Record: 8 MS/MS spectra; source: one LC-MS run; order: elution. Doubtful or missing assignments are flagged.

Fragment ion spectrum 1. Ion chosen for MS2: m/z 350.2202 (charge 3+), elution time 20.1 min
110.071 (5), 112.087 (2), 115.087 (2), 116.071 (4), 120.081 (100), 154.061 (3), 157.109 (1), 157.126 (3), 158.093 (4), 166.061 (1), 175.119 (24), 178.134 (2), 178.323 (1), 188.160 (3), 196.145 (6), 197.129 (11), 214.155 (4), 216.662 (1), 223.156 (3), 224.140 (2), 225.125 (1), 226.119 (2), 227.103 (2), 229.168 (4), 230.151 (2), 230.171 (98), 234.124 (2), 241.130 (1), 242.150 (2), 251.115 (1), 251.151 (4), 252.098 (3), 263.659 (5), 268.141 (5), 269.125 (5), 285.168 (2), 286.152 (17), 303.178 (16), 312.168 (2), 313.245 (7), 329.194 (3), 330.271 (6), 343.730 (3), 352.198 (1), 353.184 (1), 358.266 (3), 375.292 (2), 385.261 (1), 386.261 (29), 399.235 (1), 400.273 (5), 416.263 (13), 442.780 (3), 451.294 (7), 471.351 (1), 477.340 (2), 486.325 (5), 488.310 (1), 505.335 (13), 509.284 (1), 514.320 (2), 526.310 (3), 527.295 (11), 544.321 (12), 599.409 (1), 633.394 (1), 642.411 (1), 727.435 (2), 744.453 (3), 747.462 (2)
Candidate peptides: unknown

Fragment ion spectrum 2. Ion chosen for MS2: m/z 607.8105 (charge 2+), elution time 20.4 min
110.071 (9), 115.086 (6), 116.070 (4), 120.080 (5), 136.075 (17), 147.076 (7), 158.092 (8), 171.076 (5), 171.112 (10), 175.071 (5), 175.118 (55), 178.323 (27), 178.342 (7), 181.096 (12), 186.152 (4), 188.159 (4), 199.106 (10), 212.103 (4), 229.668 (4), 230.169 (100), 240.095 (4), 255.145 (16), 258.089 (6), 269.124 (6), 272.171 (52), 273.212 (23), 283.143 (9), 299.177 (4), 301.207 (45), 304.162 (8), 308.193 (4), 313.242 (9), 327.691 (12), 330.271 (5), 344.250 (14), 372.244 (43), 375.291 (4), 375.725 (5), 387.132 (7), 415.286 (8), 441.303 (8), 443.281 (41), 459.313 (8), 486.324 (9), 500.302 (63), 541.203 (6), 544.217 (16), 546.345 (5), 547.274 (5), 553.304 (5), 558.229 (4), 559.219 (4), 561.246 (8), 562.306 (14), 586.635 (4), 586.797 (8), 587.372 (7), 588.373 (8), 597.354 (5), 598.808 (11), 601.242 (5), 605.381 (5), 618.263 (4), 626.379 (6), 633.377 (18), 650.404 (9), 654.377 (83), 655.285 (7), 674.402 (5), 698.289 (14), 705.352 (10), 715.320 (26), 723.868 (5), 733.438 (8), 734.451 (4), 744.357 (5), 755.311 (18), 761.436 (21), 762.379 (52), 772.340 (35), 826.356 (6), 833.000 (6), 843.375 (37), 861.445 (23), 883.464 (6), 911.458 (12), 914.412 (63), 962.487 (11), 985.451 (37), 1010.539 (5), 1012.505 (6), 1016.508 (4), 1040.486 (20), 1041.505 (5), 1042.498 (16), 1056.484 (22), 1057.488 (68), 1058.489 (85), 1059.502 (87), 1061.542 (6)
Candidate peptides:
  (+229.16)-AAAGPGPC(+57.02)ER - secure, 99%
Modified residues: a TMT 6/10/11-plex tag on the N-terminus and carbamidomethylation on C8
Chemical formula: C47[13C]4H84N15[15N]O16S
Calculated monoisotopic mass: 1213.6076 Da
Precursor mass error: -1.0 ppm
Order taken from the database: P7-C8
Peak identities: 158.092 -> y1-17, 175.118 -> y1, 212.103 -> int(GPG), 230.169 -> whole tag, 273.212 -> a1, 301.207 -> b1, 304.162 -> y2, 344.250 -> a2, 372.244 -> b2, 387.132 -> int(PC(+57.02)E), 415.286 -> a3, 443.281 -> b3, 500.302 -> b4, 541.203 -> int(PGPC(+57.02)E), 544.217 -> y4-17, 561.246 -> y4, 597.354 -> b5, 598.808 -> p-18^2+, 601.242 -> y5-17, 618.263 -> y5, 626.379 -> a6, 654.377 -> b6, 698.289 -> y6-17, 715.320 -> y6, 755.311 -> y7-17, 772.340 -> y7, 826.356 -> y8-17, 843.375 -> y8, 883.464 -> a8, 911.458 -> b8, 914.412 -> y9

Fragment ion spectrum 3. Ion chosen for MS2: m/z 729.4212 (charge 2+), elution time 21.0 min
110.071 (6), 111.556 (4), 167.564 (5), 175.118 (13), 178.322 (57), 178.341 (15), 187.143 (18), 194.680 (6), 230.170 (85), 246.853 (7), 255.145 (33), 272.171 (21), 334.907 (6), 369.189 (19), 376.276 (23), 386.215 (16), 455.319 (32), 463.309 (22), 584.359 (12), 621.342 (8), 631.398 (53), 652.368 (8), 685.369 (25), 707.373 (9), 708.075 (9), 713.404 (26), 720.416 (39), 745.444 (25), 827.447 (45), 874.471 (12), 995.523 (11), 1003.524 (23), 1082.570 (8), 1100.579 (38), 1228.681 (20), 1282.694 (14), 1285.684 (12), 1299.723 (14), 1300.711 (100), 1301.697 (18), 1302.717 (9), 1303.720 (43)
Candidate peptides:
  K(+229.16)PEENPASK(+229.16) - probable, 90%
Modified residues: a TMT 6/10/11-plex tag on K1 and a TMT 6/10/11-plex tag on K9
Chemical formula: C58[13C]8H110N14[15N]2O20
Calculated monoisotopic mass: 1456.8291 Da
Precursor mass error: -0.9 ppm
Order taken from the database: P6-A7
Peak identities: 230.170 -> whole tag, 376.276 -> y1, 455.319 -> b2, 463.309 -> y2, 584.359 -> b3, 631.398 -> y4, 713.404 -> b4, 720.416 -> p-18^2+, 745.444 -> y5, 827.447 -> b5, 1003.524 -> y7, 1082.570 -> b8, 1100.579 -> y8

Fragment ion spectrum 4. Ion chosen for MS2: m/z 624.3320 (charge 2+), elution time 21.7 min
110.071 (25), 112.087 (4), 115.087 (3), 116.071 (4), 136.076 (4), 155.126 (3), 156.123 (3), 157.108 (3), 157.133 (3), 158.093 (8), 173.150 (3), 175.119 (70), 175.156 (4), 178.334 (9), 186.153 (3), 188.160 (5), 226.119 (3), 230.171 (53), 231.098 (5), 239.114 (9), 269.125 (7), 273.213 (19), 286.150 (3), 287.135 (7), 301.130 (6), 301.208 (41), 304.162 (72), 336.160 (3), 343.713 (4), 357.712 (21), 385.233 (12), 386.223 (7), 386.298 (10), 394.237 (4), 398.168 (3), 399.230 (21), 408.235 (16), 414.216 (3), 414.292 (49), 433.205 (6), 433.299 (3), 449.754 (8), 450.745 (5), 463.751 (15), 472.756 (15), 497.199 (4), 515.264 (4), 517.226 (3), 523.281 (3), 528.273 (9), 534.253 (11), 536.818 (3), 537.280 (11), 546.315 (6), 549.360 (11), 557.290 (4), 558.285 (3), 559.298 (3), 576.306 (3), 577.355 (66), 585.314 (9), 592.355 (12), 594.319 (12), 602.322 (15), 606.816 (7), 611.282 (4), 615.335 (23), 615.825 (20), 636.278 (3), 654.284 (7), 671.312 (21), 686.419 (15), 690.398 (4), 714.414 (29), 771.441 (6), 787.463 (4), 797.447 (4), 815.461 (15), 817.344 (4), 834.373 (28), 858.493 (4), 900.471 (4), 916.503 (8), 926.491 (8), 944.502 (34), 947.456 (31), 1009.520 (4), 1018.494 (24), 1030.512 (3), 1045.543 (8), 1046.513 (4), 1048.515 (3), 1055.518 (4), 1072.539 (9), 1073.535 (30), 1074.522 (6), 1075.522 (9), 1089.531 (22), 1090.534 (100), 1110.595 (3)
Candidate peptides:
  (+229.16)-ALYHTEER - secure, 99%
Modified residues: a TMT 6/10/11-plex tag on the N-terminus
Chemical formula: C52[13C]4H87N14[15N]O17
Calculated monoisotopic mass: 1246.6509 Da
Precursor mass error: -1.2 ppm
Order taken from the database: none
Peak identities: 110.071 -> imm. H, 112.087 -> imm. R-17, 136.076 -> imm. Y, 157.108 -> y1-18, 158.093 -> y1-17, 175.119 -> y1, 230.171 -> whole tag, 231.098 -> int(TE), 239.114 -> int(HT), 273.213 -> a1, 286.150 -> y2-18, 287.135 -> y2-17, 301.130 -> int(YH), 301.208 -> b1, 304.162 -> y2, 336.160 -> y5^2+, 357.712 -> b4^2+, 386.298 -> a2, 399.230 -> b5-18^2+, 408.235 -> b5^2+, 414.216 -> int(LYH), 414.292 -> b2, 433.205 -> y3, 463.751 -> b6-18^2+, 472.756 -> b6^2+, 497.199 -> int(HTEE), 515.264 -> int(LYHT), 517.226 -> y4-17, 528.273 -> b7-18^2+, 534.253 -> y4, 537.280 -> b7^2+, 549.360 -> a3, 577.355 -> b3, 615.335 -> p-18^2+, 615.825 -> p-17^2+, 654.284 -> y5-17, 671.312 -> y5, 686.419 -> a4, 714.414 -> b4, 787.463 -> a5, 797.447 -> b5-18, 815.461 -> b5, 817.344 -> y6-17, 834.373 -> y6, 926.491 -> b6-18, 944.502 -> b6, 947.456 -> y7

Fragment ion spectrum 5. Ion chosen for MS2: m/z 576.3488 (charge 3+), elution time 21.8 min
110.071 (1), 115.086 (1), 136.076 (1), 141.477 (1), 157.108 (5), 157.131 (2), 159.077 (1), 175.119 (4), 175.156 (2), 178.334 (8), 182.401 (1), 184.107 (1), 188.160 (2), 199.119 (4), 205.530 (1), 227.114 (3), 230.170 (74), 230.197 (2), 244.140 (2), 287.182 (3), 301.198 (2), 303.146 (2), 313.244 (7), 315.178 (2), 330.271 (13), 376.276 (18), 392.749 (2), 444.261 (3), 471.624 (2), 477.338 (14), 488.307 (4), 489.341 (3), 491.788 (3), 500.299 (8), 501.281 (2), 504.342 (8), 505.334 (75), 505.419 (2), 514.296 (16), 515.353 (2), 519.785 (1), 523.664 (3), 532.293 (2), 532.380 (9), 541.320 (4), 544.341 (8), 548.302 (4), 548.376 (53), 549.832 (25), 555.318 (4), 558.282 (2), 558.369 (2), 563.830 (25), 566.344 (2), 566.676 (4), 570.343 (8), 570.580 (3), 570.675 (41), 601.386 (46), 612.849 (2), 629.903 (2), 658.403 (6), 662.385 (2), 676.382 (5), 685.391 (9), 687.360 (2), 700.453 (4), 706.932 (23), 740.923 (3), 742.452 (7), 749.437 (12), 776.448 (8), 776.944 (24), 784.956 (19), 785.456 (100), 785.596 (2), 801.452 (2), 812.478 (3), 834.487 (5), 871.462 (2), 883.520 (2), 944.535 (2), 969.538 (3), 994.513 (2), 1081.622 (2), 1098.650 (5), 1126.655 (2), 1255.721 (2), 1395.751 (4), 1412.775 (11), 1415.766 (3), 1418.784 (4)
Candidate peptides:
  RSAPGGGSK(+229.16)VPQK(+229.16) - secure, 99%
Modified residues: a TMT 6/10/11-plex tag on K9 and a TMT 6/10/11-plex tag on K13
Chemical formula: C69[13C]8H133N21[15N]2O21
Calculated monoisotopic mass: 1726.0255 Da
Precursor mass error: -0.6 ppm
Order taken from the database: R1-S2, G6-K9, P11-Q12
Peak identities: 227.114 -> b2-17, 230.170 -> whole tag, 244.140 -> b2, 287.182 -> a3, 301.198 -> y3^2+, 315.178 -> b3, 376.276 -> y1, 471.624 -> y10^3+, 514.296 -> b9^2+, 555.318 -> b10-17^2+, 563.830 -> b10^2+, 570.343 -> p-18^3+, 570.675 -> p-17^3+, 601.386 -> y3, 629.903 -> y8^2+, 658.403 -> y9^2+, 676.382 -> b12^2+, 700.453 -> y4, 706.932 -> y10^2+, 742.452 -> y11^2+, 1126.655 -> b10

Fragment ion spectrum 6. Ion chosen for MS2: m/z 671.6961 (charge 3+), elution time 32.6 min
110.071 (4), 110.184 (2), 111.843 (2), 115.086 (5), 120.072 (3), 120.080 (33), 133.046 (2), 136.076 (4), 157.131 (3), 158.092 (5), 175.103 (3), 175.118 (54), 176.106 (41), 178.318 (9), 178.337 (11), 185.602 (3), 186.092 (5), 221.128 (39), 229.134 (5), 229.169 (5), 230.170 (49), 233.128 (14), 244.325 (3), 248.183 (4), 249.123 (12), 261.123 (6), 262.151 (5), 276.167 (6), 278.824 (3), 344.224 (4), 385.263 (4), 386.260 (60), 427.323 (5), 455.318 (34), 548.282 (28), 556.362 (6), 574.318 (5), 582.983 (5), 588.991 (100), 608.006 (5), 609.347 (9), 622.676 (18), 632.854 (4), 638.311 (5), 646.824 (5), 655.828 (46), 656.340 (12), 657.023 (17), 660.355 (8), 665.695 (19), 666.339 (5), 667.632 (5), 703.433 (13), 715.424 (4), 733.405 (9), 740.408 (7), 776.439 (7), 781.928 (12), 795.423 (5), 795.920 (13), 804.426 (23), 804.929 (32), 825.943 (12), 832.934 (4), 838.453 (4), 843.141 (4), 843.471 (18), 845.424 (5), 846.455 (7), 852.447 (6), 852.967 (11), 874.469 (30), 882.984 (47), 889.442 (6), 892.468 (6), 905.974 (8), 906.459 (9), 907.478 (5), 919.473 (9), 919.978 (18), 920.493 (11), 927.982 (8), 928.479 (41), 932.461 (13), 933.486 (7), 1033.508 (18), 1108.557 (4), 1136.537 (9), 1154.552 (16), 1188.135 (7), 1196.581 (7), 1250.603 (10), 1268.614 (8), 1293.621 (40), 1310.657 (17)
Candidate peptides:
  FTPK(+229.16)PYTSSARPFER - favoured, 70%
Peak identities: 120.080 -> imm. F, 136.076 -> imm. Y, 158.092 -> y1-17, 175.118 -> y1, 221.128 -> a2, 230.170 -> whole tag, 249.123 -> b2, 548.282 -> y4, 556.362 -> int(TPK(+229.16)), 588.991 -> y13^3+, 622.676 -> y14^3+, 646.824 -> y11-18^2+, 655.828 -> y11^2+, 665.695 -> p-18^3+, 703.433 -> b4, 733.405 -> b11^2+, 781.928 -> b12^2+, 825.943 -> y12-17^2+, 845.424 -> y7-17, 846.455 -> b13-18^2+, 874.469 -> y13-17^2+, 882.984 -> y13^2+, 919.978 -> b14^2+, 932.461 -> y8-17, 1033.508 -> y9-17, 1293.621 -> y11-17, 1310.657 -> y11

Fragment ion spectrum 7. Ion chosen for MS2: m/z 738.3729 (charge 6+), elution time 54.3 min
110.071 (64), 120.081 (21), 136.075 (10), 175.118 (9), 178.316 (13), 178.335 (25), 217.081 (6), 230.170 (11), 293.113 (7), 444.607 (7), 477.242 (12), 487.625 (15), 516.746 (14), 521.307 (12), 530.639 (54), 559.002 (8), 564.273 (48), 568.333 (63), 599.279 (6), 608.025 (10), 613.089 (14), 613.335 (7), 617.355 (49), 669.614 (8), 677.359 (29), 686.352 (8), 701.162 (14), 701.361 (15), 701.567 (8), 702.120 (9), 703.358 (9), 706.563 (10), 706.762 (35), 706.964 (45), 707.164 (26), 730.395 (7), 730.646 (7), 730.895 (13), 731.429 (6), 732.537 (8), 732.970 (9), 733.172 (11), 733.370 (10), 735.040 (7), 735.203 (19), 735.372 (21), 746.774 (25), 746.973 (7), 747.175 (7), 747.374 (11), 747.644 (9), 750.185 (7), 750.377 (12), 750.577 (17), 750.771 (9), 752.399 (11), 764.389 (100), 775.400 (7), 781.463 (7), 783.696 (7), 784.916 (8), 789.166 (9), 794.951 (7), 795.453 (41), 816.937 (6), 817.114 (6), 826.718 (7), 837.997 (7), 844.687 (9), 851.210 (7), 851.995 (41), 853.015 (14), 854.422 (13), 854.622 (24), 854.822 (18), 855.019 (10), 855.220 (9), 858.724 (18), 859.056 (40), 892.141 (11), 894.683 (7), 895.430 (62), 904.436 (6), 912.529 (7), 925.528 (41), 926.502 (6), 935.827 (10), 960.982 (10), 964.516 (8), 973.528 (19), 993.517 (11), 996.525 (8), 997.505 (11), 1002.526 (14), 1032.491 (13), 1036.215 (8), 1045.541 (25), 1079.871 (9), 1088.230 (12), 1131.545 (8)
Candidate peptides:
  (+229.16)-K(+229.16)EK(+229.16)EEEELFPESERPEMLSEQEHMSISGSSAR isolated at M+2 - secure, 98%
Modified residues: a TMT 6/10/11-plex tag on the N-terminus, a TMT 6/10/11-plex tag on K1 and a TMT 6/10/11-plex tag on K3
Chemical formula: C179[13C]12H307N46[15N]3O66S2
Calculated monoisotopic mass: 4422.1928 Da
Order taken from the database: K1-E5, P10-E16, G28-A31
Peak identities: 110.071 -> imm. H, 120.081 -> imm. F, 175.118 -> y1, 217.081 -> int(ES), 230.170 -> whole tag, 444.607 -> b5^3+, 477.242 -> y5, 487.625 -> b6^3+, 516.746 -> y10^2+, 530.639 -> b7^3+, 564.273 -> y6, 568.333 -> b8^3+, 599.279 -> int(PESER), 617.355 -> b9^3+, 677.359 -> y7, 735.040 -> p-18^6+, 735.203 -> p-17^6+, 735.372 -> p-17^6+ isotope, 764.389 -> y8, 795.453 -> b7^2+, 851.995 -> b8^2+, 858.724 -> y23^3+, 859.056 -> y23^3+ isotope, 892.141 -> b16^3+, 895.430 -> y9, 925.528 -> b9^2+, 935.827 -> b17^3+, 973.528 -> b18^3+, 1002.526 -> b19^3+, 1032.491 -> y10, 1045.541 -> b20^3+, 1088.230 -> b21^3+

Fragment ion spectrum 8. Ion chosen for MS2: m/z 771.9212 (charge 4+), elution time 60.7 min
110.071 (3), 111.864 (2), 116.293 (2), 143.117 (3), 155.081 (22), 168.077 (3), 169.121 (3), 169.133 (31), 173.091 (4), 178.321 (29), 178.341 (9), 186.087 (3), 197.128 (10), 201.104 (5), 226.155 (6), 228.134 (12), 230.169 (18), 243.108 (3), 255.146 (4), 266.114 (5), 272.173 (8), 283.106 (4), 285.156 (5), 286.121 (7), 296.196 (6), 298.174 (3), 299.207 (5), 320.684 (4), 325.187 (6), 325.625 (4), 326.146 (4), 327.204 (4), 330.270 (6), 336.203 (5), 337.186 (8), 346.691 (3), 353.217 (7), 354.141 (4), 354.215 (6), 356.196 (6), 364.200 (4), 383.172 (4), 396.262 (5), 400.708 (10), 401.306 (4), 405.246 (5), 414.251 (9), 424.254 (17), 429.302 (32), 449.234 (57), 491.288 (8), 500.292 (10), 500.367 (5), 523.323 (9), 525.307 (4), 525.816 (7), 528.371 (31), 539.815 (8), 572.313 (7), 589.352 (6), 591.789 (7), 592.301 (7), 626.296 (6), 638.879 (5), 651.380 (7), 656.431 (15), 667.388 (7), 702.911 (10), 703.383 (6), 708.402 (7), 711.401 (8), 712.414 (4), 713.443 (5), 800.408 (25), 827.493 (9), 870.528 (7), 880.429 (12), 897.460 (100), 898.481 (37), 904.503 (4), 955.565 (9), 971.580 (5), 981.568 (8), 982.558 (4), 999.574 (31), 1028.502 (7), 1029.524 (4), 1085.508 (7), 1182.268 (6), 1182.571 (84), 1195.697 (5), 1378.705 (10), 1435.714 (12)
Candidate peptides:
  K(+229.16)AVQGGGATPVVGAVQGPVPGMPPMTQAPR - secure, 98%
Modified residues: a TMT 6/10/11-plex tag on K1
Chemical formula: C132[13C]4H227N38[15N]O38S2
Calculated monoisotopic mass: 3083.6575 Da
Precursor mass error: -0.6 ppm
Order taken from the database: K1-A2, A8-T9, P10-V11, V12-Q16, P18-V19, P24-M25, T26-A28, P29-R30
Peak identities: 155.081 -> int(GP), 169.133 -> int(PV-28), 173.091 -> int(AT), 186.087 -> int(QG), 197.128 -> int(PV), 228.134 -> int(VQ), 230.169 -> whole tag, 243.108 -> int(QGG), 255.146 -> y2-17, 272.173 -> y2, 285.156 -> int(VQG), 286.121 -> int(PGM), 296.196 -> int(PVV), 298.174 -> int(TPV), 327.204 -> int(VVGA), 330.270 -> a1, 353.217 -> int(PVVG), 383.172 -> int(PGMP), 400.708 -> y7^2+, 401.306 -> a2, 405.246 -> b7-18^2+, 414.251 -> b7^2+, 424.254 -> int(PVVGA), 429.302 -> b2, 449.234 -> y8^2+, 491.288 -> b9-18^2+, 500.292 -> b9^2+, 523.323 -> int(PVVGAV), 528.371 -> b3, 539.815 -> b10-18^2+, 572.313 -> y5, 589.352 -> b11-18^2+, 591.789 -> y11^2+, 626.296 -> int(PPMTQA), 638.879 -> b12-18^2+, 656.431 -> b4, 667.388 -> b13-18^2+, 702.911 -> b14-18^2+, 713.443 -> b5, 800.408 -> y7, 827.493 -> b7, 880.429 -> y8-17, 897.460 -> y8, 971.580 -> a9, 981.568 -> b9-18, 982.558 -> b9-17, 999.574 -> b9, 1028.502 -> y9, 1085.508 -> y10, 1182.571 -> y11, 1195.697 -> b11, 1378.705 -> y13, 1435.714 -> y14

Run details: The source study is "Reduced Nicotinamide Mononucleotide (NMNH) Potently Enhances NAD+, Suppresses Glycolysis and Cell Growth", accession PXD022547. The sample was obtained from Homo sapiens. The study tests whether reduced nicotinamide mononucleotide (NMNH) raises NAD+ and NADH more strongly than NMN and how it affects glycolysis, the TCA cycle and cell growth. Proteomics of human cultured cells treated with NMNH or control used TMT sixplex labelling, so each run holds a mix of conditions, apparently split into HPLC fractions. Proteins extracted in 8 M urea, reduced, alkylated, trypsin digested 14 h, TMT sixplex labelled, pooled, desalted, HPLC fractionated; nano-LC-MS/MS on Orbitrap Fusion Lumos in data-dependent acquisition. Conditions of this sample: material: cultured cells. Cleavage enzyme: trypsin. Instrument: Orbitrap Fusion Lumos (fragmentation by HCD).